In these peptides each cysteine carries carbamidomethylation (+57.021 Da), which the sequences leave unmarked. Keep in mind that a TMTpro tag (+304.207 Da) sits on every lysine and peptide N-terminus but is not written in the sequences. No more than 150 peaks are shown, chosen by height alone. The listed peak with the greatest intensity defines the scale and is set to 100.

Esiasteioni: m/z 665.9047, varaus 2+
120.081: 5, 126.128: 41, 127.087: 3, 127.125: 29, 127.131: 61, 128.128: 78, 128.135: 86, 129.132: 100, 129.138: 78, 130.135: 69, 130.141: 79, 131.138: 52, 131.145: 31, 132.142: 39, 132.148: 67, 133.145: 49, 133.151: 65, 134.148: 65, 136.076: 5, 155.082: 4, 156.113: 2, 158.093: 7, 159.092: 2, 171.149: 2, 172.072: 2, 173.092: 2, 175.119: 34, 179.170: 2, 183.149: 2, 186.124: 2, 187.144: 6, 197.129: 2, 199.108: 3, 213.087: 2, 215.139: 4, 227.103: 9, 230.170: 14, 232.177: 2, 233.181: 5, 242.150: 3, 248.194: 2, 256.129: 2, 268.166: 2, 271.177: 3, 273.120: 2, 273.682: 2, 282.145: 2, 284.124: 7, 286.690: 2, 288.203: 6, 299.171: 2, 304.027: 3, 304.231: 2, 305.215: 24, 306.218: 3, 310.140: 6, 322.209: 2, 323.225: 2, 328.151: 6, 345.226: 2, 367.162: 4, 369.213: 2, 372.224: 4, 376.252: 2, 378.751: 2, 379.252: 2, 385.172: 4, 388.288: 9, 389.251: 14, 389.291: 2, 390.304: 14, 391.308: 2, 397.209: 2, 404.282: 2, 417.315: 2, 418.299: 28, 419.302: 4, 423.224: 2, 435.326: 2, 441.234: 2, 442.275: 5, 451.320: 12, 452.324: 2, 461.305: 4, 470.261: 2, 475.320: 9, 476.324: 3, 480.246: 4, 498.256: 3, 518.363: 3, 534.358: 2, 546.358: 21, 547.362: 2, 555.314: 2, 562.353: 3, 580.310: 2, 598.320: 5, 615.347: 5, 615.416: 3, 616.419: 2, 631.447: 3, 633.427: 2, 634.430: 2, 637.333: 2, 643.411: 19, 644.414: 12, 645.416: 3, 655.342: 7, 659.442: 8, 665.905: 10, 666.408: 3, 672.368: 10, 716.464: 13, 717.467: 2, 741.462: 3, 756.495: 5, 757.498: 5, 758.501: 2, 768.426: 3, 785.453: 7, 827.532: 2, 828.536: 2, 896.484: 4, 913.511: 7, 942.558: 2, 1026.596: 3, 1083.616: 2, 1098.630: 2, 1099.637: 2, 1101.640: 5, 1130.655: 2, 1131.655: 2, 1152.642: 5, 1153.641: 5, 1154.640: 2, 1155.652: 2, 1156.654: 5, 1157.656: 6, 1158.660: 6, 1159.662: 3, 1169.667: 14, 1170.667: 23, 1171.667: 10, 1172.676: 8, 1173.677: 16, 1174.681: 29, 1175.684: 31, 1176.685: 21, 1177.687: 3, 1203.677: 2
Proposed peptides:
1. LQLGPETLR (near certain, 99%)
Molecular formula: C53[13C]7H104N14[15N]2O17 | Protein match: Alpha-methylacyl-CoA racemase (Amacr, P70473) | Species: Rattus norvegicus
Explained peaks:
126.128 → reporter
127.125 → reporter
127.131 → reporter
128.128 → reporter
128.135 → reporter
129.132 → reporter
129.138 → reporter
130.135 → reporter
130.141 → reporter
131.138 → reporter
131.145 → reporter
132.142 → reporter
132.148 → reporter
133.145 → reporter
133.151 → reporter
134.148 → reporter
158.093 → y1-NH3
175.119 → y1
268.166 → internal-LGP
271.177 → y2-NH3
284.124 → internal-GPE
288.203 → y2
299.171 → y5-H2O(2+)
305.215 → cleaved tag
306.218 → cleaved tag isotope
310.140 → internal-PET-H2O
328.151 → internal-PET
372.224 → y3-NH3
385.172 → internal-GPET
389.251 → y3
390.304 → a1
391.308 → a1 isotope
397.209 → internal-LGPE
418.299 → b1
419.302 → b1 isotope
441.234 → internal-PETL
518.363 → a2
546.358 → b2
547.362 → b2 isotope
598.320 → y5-NH3
615.347 → y5
631.447 → a3
655.342 → y6-NH3
659.442 → b3
665.905 → parent(2+)
666.408 → parent(2+) isotope
672.368 → y6
716.464 → b4
717.467 → b4 isotope
768.426 → y7-NH3
785.453 → y7
896.484 → y8-NH3
913.511 → y8
942.558 → b6

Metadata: The sample comes from Rattus norvegicus. Conditions of this sample: strain: Wistar (RjHan:WI), male; material: liver; fraction: 1. Digestion: trypsin. Recorded with HCD fragmentation (instrument: Q Exactive HF).